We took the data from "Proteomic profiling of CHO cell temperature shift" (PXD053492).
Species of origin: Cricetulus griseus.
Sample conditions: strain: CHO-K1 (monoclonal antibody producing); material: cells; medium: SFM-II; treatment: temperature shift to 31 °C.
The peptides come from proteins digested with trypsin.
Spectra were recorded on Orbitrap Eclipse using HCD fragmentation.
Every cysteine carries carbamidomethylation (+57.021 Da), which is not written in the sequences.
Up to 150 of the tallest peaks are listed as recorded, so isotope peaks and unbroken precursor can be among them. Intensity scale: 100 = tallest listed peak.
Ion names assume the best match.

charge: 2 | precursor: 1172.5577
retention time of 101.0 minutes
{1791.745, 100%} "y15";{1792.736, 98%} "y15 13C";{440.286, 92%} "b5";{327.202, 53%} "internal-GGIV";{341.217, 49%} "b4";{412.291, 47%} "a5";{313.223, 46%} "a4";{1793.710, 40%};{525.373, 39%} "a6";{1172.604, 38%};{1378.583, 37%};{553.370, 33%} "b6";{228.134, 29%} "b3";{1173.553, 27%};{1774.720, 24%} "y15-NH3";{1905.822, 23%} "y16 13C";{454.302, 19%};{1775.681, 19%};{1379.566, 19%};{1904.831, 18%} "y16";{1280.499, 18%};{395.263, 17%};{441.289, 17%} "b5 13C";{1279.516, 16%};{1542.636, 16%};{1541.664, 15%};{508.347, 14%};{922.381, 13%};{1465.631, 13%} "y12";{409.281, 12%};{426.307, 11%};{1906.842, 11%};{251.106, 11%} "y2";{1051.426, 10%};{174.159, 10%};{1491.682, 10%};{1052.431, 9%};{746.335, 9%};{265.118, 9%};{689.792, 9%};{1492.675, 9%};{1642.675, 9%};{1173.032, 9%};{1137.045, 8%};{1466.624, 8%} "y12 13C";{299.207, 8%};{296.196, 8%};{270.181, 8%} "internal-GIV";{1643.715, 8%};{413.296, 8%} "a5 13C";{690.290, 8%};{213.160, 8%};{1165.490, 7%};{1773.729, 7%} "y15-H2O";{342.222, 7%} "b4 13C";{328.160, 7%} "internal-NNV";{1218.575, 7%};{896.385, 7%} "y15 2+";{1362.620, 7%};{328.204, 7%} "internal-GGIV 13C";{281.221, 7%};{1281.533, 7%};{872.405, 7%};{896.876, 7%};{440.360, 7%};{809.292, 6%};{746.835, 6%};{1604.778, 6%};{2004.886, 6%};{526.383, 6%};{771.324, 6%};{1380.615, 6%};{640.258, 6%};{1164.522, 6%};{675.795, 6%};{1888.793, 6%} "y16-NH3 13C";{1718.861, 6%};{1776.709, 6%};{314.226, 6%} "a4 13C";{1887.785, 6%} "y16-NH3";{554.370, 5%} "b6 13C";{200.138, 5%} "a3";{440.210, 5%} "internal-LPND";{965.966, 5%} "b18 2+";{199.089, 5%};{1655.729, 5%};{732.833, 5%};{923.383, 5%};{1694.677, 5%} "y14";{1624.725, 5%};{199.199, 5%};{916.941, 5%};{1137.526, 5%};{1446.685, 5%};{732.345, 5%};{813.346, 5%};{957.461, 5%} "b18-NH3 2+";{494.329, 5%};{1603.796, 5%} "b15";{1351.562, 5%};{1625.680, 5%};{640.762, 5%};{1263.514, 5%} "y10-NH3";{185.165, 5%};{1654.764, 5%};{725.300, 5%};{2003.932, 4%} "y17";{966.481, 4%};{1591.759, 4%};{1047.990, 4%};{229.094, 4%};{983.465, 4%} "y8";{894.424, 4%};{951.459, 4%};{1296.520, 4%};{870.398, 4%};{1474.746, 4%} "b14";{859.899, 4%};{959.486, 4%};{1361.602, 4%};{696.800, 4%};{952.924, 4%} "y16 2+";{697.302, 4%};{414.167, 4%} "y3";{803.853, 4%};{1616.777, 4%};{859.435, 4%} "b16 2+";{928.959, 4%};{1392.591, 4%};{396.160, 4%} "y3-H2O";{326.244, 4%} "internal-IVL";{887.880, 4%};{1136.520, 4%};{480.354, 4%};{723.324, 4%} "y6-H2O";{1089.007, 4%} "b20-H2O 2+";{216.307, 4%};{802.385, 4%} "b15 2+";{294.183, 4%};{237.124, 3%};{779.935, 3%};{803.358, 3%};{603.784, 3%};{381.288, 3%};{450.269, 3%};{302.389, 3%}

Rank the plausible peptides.
1. LGGIVLPNDGQCHLENNVYTM	firm, 99%

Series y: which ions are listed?
y2, y3, y8, y12, y14, y15, y16 and y17.

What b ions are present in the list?
b3, b4, b5, b6, b14, b15, b16 and b18.